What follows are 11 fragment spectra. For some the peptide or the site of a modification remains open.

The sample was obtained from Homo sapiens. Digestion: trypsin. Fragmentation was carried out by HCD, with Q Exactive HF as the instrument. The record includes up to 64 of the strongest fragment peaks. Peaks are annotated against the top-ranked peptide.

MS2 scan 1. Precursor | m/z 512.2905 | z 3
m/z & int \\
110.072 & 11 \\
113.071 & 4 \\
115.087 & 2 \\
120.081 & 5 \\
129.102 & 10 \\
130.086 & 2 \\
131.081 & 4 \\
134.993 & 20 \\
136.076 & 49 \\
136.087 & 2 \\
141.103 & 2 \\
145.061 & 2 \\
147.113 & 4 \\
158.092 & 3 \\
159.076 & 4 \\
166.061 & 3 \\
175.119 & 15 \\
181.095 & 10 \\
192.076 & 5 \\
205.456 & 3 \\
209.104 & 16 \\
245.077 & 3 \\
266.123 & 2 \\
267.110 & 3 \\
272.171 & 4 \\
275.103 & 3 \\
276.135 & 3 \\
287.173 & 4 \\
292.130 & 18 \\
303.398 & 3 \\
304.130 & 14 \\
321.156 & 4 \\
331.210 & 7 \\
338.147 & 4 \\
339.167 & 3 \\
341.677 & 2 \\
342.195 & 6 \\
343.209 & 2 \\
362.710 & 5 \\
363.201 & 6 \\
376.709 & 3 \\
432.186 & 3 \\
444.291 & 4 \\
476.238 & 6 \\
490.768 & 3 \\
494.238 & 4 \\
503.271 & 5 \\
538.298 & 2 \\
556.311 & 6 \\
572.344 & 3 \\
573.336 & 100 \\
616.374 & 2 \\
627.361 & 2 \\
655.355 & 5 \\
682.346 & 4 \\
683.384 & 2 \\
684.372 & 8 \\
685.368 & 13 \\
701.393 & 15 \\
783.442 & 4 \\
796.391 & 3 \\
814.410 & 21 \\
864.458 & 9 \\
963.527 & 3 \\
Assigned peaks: 175.119 y1, 331.210 y3, 444.291 y4, 572.344 y5, 783.442 y7, 655.355 b5, 376.709 b6²⁺, 158.092 y1-NH3, 627.361 a5, 110.072 imm. H, 120.081 imm. F
Assignment: FKHE(me)VPPNQIVGR - 20% / FK(me)HEVPPNQIVGR - 20% / none of these - 60%

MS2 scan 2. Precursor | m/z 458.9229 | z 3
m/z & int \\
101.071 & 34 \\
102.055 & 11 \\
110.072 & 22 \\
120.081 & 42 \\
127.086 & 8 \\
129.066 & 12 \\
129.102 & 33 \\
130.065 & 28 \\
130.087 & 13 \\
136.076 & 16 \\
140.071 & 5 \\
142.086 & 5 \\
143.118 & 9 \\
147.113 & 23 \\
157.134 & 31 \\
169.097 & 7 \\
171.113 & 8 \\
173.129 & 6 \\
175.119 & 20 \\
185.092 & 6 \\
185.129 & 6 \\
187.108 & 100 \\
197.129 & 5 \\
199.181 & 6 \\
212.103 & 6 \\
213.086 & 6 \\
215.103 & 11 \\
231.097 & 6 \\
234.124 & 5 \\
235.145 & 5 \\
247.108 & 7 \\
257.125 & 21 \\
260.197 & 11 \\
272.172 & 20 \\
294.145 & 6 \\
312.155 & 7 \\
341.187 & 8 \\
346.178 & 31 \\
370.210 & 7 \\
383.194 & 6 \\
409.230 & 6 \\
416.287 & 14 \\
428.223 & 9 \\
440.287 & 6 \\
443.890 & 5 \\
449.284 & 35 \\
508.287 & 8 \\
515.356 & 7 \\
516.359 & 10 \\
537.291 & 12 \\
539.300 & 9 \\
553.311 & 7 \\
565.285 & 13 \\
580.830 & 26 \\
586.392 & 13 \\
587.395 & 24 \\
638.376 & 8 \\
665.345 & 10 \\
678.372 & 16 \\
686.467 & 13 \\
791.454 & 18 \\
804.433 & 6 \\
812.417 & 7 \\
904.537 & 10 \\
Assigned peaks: 147.113 y1, 428.223 y3, 565.285 y4, 678.372 y5, 791.454 y6, 904.537 y7, 580.830 y10²⁺, 215.103 b2, 129.102 y1-H2O, 130.087 y1-NH3, 508.287 y8-NH3²⁺, 187.108 a2, 257.125 internal GAQ, 370.210 internal GAQI, 101.071 imm. Q, 110.072 imm. H
Assignment: DVGAQILLHSH(cam)K - 75% / none of these - 25%

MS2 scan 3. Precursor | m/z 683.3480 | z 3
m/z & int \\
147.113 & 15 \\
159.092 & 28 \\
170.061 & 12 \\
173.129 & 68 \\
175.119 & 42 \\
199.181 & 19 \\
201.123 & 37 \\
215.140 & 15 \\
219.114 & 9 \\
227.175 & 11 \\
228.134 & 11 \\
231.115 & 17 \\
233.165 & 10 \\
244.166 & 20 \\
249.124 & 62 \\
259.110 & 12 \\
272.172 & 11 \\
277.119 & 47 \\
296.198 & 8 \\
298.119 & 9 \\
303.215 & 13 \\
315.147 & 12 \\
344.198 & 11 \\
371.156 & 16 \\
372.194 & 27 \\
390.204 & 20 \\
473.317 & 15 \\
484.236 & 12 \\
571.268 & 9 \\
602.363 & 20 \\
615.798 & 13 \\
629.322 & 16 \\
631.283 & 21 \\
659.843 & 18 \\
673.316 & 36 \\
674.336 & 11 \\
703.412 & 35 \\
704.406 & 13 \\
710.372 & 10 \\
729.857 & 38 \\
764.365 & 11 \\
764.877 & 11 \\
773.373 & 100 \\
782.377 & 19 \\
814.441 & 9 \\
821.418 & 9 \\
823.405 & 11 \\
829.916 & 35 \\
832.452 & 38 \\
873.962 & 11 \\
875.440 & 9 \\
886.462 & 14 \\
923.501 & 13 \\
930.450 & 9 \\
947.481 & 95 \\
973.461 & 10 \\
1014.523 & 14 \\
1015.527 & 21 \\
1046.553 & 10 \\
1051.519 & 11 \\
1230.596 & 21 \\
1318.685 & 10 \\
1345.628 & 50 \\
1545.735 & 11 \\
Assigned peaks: 175.119 y1, 303.215 y2, 473.317 y4, 602.363 y5, 832.452 y7, 947.481 y8, 1046.553 y9, 1230.596 y11, 615.798 y11²⁺, 673.316 y12²⁺, 729.857 y13²⁺, 1545.735 y14, 773.373 y14²⁺, 829.916 y15²⁺, 886.462 y16²⁺, 277.119 b2, 390.204 b3, 1345.628 b12, 814.441 y7-H2O, 930.450 y8-NH3, 764.365 y14-H2O²⁺, 259.110 b2-H2O, 372.194 b3-H2O, 249.124 a2, 173.129 internal LS-CO, 199.181 internal LL-CO, 201.123 internal LS, 227.175 internal LL
Assignment: EFLLSLDD(-h2o)SVDETEAVKR - 60% / EFLLSLDDS(-h2o)VDETEAVKR - 30%
From protein: Serrate RNA effector molecule homolog (SRRT, Q9BXP5)

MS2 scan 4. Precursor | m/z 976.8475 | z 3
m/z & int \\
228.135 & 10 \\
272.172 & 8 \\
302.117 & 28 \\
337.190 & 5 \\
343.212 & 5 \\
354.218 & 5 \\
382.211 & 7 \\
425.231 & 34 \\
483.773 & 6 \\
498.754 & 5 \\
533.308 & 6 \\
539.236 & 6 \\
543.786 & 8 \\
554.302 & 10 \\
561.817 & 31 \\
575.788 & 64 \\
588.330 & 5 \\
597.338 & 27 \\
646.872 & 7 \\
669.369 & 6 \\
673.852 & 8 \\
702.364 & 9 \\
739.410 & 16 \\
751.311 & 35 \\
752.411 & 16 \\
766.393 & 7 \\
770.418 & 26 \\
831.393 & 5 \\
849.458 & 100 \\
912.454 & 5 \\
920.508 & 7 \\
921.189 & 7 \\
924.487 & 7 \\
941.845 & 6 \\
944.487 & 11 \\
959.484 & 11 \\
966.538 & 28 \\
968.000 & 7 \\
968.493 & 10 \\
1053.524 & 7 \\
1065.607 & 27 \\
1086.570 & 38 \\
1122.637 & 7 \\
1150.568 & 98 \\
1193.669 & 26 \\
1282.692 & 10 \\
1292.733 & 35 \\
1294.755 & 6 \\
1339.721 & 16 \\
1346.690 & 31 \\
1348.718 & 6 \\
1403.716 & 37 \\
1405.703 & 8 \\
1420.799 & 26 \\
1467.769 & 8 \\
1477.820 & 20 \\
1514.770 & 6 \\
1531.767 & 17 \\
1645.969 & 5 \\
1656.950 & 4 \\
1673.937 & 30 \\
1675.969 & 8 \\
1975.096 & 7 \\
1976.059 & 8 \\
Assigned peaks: none made
Assignment: not identified

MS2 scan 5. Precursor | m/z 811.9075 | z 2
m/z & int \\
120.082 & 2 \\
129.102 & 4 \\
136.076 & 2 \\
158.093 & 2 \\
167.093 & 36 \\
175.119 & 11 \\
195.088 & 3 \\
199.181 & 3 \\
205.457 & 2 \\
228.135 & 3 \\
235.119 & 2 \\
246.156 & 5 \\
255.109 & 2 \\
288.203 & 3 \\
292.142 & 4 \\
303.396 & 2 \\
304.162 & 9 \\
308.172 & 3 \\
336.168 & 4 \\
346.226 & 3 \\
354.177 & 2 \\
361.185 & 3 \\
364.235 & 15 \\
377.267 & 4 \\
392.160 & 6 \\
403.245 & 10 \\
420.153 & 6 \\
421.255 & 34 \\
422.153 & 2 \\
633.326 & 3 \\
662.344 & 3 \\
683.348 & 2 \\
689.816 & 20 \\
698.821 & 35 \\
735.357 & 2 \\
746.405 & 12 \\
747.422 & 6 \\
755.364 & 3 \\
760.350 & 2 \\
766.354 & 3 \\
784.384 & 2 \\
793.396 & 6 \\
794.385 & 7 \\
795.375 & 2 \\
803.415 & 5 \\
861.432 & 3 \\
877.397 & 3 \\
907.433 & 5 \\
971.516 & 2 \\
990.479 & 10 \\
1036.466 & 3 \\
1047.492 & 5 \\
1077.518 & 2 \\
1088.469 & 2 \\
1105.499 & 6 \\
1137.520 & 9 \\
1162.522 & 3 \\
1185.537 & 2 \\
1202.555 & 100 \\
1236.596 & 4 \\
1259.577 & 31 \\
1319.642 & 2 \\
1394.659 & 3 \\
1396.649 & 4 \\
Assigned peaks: 175.119 y1, 304.162 y2, 746.405 y6, 861.432 y7, 1105.499 y9, 1202.555 y10, 698.821 y11²⁺, 755.364 y12²⁺, 421.255 b3, 877.397 b7, 990.479 b8, 1077.518 b9, 1319.642 b11, 158.093 y1-NH3, 1088.469 y9-NH3, 1185.537 y10-NH3, 689.816 y11-H2O²⁺, 403.245 b3-H2O, 199.181 a2, 292.142 internal H(cam)P, 308.172 internal IH(cam)
Assignment: LIH(cam)PDEDISLEER - 75% / none of these - 25%

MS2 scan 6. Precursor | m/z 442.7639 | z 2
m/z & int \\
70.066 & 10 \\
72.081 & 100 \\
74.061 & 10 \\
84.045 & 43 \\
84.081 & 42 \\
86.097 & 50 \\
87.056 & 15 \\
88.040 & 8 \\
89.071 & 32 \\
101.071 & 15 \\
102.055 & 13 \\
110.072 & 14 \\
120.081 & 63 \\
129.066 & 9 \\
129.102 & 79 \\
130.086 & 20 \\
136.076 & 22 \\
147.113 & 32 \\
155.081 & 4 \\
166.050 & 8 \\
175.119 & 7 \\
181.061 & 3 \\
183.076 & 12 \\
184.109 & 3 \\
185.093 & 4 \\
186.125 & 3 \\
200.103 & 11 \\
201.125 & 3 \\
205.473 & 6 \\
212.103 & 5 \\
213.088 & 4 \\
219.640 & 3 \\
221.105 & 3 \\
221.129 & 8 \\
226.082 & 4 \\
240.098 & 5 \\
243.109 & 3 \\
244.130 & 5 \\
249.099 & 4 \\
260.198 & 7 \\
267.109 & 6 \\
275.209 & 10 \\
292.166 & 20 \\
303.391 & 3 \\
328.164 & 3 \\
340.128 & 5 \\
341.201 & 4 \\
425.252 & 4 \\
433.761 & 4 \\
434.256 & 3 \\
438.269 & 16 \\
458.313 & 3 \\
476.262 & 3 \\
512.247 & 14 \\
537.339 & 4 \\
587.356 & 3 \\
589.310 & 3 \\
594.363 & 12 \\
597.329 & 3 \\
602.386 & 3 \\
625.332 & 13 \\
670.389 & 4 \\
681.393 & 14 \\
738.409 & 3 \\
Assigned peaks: 147.113 y1, 260.198 y2, 602.386 y5, 212.103 b2, 512.247 b5, 625.332 b6, 738.409 b7, 129.102 y1-H2O, 130.086 y1-NH3, 101.071 a1, 184.109 a2, 433.761 precursor-H2O²⁺, 434.256 precursor-NH3²⁺, 74.061 imm. T, 84.045 imm. Q-NH3, 84.081 imm. K-NH3, 86.097 imm. L/I
Assignment: QT(-h2o)ATQLLK - 25% / QTAT(-h2o)QLLK - 15% / none of these - 60%

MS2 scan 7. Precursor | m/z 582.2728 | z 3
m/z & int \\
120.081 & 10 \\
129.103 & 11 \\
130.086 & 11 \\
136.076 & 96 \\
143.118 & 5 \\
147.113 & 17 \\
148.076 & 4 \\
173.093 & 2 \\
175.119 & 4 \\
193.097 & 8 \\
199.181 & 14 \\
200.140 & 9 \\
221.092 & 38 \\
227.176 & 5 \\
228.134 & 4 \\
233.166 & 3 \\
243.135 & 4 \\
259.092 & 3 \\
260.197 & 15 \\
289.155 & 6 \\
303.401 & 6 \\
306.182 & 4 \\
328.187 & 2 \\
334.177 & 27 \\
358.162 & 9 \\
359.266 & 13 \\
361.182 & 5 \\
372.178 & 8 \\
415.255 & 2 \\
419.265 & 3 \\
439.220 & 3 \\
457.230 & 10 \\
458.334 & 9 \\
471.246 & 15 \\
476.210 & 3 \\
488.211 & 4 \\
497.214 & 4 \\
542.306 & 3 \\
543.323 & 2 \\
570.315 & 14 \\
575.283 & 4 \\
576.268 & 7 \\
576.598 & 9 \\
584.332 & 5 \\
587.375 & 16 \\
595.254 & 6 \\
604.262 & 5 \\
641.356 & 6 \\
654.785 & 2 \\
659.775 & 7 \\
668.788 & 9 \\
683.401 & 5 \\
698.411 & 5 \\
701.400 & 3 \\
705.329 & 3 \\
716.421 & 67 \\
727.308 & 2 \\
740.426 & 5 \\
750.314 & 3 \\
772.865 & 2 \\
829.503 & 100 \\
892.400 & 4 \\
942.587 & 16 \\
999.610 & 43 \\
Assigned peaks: none made
Assignment: no reliable match

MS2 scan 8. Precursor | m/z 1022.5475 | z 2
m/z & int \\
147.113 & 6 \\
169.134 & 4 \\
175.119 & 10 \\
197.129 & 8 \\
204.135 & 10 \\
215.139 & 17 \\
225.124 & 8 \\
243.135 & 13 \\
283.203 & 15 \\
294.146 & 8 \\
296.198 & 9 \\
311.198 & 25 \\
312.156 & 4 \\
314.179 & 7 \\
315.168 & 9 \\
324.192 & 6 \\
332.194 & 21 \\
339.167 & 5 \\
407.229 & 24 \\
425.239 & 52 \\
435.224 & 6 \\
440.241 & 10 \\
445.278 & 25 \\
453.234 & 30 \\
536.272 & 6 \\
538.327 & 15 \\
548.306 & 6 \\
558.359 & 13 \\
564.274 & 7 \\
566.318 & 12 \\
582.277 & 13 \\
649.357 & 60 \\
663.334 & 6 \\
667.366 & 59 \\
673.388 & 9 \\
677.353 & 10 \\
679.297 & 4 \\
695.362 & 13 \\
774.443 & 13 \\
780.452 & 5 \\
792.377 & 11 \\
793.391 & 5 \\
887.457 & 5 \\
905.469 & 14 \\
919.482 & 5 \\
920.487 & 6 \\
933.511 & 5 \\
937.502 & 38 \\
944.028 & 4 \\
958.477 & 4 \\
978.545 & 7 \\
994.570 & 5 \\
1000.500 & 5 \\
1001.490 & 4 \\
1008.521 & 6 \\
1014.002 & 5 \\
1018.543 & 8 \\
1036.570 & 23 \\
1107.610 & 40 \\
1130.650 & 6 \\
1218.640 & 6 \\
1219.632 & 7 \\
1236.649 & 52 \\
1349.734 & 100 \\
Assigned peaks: 147.113 y1, 204.135 y2, 332.194 y3, 445.278 y4, 558.359 y5, 673.388 y6, 774.443 y7, 1036.570 y9, 1236.649 y11, 1349.734 y12, 243.135 b2, 582.277 b5, 695.362 b6, 937.502 b8, 1008.521 b9, 1107.610 b10, 315.168 y3-NH3, 1218.640 y11-H2O, 1219.632 y11-NH3, 225.124 b2-H2O, 564.274 b5-H2O, 677.353 b6-H2O, 919.482 b8-H2O, 215.139 a2, 667.366 a6, 324.192 internal D(-h2o)LI, 435.224 internal AVYT, 453.234 internal LED(-h2o)L
Assignment: ELED(-h2o)LIIEAVYTDIIQGK - 60% / ELE(-h2o)DLIIEAVYTDIIQGK - 25% / none of these - 15%
From protein: COP9 signalosome complex subunit 7b (COPS7B, Q9H9Q2)

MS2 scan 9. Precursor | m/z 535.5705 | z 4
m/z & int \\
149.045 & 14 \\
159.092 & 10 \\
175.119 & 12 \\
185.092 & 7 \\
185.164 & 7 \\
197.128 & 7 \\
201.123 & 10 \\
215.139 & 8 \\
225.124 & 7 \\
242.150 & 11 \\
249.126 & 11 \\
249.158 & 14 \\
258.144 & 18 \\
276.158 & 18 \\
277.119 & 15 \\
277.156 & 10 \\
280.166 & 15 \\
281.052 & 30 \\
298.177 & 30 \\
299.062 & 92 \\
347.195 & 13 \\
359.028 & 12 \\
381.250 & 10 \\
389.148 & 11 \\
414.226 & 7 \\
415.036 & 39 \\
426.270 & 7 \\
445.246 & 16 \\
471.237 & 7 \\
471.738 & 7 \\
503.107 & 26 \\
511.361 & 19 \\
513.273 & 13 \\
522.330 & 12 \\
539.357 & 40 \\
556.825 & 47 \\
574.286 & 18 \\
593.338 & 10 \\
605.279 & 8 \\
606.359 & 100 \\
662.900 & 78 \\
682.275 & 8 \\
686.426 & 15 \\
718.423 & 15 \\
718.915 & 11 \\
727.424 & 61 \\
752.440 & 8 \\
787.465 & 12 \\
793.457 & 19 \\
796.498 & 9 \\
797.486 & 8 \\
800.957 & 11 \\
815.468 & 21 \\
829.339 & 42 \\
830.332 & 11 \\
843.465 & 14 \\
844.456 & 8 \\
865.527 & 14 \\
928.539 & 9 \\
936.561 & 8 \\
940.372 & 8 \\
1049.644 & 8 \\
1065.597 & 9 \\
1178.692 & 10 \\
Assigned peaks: 276.158 y2, 347.195 y3, 843.465 y8, 556.825 y10²⁺, 606.359 y11²⁺, 662.900 y12²⁺, 727.424 y13²⁺, 800.957 y14²⁺, 426.270 b4, 539.357 b5, 686.426 b6, 815.468 b7, 928.539 b8, 258.144 y2-H2O, 718.423 y13-H2O²⁺, 718.915 y13-NH3²⁺, 522.330 b5-NH3, 511.361 a5, 185.092 internal PS, 201.123 internal SL, 242.150 internal QL, 249.126 internal FE-CO, 277.119 internal FE, 280.166 internal IPS-H2O, 298.177 internal IPS, 445.246 internal PSLF, 574.286 internal PSLFE
Assignment: KIPSLFEIVVR(me)PTGQLAEK - 85% / none of these - 15%
Formula: C99H167N25O27
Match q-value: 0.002
From protein: Zinc finger CCCH domain-containing protein 4 (ZC3H4, Q9UPT8)

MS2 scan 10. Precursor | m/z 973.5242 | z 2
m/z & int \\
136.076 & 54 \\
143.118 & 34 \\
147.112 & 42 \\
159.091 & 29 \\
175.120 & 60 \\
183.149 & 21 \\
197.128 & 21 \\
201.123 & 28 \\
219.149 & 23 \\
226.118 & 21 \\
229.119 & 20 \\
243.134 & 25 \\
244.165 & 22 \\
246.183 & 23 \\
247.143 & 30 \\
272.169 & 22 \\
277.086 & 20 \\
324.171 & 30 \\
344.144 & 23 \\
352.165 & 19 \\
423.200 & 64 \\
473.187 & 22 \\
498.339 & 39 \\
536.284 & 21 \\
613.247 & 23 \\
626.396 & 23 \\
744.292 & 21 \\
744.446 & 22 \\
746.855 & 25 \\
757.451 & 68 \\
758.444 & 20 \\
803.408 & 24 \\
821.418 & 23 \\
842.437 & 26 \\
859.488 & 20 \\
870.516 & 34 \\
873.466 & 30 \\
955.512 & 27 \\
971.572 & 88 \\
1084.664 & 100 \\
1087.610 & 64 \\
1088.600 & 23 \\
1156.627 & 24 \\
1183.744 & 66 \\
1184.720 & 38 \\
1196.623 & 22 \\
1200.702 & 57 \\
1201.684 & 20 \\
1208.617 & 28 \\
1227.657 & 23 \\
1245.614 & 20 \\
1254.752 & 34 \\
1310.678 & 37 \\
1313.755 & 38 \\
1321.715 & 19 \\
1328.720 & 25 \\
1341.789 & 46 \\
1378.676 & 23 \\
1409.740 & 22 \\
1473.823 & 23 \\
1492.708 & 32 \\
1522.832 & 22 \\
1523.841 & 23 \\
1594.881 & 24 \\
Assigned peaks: 175.120 y1, 498.339 y4, 626.396 y5, 757.451 y6, 870.516 y7, 971.572 y8, 1084.664 y9, 1183.744 y10, 1254.752 y11, 1341.789 y12, 344.144 b3, 473.187 b4, 744.292 b7-H2O
Assignment: DDLEMSAVITIMQPILR isolated at M+1 - 90%
Formula: C84H145N21O27S2
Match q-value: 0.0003
From protein: Inositol 1,4,5-trisphosphate-gated calcium channel ITPR1 (ITPR1, Q14643)

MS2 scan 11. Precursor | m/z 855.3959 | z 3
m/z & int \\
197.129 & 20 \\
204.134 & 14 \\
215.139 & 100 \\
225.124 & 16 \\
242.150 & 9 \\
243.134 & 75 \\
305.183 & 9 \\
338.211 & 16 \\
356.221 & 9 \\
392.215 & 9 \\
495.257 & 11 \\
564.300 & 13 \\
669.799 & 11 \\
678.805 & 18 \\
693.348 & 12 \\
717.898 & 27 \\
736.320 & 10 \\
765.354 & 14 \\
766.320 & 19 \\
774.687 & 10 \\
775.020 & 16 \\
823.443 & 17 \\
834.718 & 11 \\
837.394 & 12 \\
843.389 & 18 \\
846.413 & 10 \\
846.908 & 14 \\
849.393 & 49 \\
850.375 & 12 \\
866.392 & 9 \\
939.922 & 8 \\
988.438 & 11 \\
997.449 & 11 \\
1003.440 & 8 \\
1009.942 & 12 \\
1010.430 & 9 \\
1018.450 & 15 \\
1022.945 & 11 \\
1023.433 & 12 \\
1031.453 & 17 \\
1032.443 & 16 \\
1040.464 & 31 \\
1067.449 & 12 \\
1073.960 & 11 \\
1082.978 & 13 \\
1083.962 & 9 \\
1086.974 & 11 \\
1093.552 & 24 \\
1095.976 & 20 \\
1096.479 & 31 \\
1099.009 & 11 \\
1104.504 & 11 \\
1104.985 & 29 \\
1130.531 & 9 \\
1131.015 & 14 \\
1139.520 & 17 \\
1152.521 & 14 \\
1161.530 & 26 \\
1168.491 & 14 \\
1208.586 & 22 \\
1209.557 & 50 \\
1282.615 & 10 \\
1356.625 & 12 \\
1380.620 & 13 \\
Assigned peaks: 204.134 y2, 305.183 y3, 392.215 y4, 564.300 y6, 693.348 y7, 1093.552 y11, 1208.586 y12, 866.392 y17²⁺, 939.922 y18²⁺, 1040.464 y20²⁺, 1104.985 y21²⁺, 1161.530 y22²⁺, 774.687 y22³⁺, 243.134 b2, 356.221 b3, 1086.974 b20²⁺, 988.438 y19-NH3²⁺, 1031.453 y20-H2O²⁺, 1095.976 y21-H2O²⁺, 1096.479 y21-NH3²⁺, 1152.521 y22-H2O²⁺, 225.124 b2-H2O, 338.211 b3-H2O, 215.139 a2, 849.393 precursor-H2O³⁺, 775.020 y22³⁺+i
Assignment: ELLESNFTLVGDDGTNKEATSTGK with a calcium ion in place of two protons (+37.947 Da); the site is not settled - 90%
From protein: PAT complex subunit CCDC47 (CCDC47, Q96A33)